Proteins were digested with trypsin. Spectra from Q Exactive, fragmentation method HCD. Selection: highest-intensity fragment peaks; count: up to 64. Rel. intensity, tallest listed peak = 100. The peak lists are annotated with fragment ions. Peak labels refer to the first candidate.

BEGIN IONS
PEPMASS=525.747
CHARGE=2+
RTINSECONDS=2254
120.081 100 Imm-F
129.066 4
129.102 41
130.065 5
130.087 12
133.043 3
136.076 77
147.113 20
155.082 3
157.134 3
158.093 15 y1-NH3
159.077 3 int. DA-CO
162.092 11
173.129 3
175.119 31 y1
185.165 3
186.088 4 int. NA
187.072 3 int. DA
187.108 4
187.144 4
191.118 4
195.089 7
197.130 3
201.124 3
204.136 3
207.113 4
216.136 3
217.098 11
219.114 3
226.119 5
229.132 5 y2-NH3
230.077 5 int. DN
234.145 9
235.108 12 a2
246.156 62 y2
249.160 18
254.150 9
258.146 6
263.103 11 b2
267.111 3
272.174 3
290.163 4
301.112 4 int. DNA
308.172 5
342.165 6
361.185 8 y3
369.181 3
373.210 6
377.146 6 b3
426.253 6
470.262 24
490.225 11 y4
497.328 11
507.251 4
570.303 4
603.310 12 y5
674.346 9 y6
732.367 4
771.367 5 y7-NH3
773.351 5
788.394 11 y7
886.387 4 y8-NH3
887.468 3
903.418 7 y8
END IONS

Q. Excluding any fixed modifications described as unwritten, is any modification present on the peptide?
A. No, there is none to report.

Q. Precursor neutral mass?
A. That works out to 1049.479 Da: (m/z − 1.00728) × 2.

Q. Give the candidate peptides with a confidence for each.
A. FDNAIEDAR (99%)